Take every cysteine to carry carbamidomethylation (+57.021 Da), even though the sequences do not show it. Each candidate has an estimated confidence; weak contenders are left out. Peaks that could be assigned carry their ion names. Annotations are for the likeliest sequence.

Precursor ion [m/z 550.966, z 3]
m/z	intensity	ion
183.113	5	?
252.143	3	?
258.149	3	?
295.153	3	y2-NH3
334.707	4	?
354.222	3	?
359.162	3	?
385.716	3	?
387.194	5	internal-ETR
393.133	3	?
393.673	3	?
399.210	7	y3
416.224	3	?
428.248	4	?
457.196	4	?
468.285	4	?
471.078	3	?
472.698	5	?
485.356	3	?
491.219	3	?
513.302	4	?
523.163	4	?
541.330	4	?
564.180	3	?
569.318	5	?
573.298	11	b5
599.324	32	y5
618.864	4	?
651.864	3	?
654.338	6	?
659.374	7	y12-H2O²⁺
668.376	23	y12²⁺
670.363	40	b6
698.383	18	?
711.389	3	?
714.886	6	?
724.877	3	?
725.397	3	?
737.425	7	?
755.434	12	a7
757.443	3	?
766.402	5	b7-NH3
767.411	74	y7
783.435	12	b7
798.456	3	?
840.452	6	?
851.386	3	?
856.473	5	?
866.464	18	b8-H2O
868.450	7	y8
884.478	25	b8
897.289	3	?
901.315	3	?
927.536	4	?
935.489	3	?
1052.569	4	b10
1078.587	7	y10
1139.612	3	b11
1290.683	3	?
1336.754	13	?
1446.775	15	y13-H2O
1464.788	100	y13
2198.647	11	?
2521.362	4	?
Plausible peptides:
1. SVETRPLTPASISHR: confident, 99%
PTMs: none
Calculated monoisotopic mass: 1649.8849 Da
Cleavages seen: 9 of 14
Source protein: Sperm head and tail associated protein (Nsun4, C4P6S0)
Location: 250-264

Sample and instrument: Source species: Mus musculus. Sample details: material: sperm from caudal epididymis; time: 8 weeks old; multiplexed genotypes: Tmem232 knockout and wild type. Enzymatic digestion was performed using trypsin. MS instrument: timsTOF Pro. Fragment peaks have been charge-reduced to 1+ wherever their charge could be determined.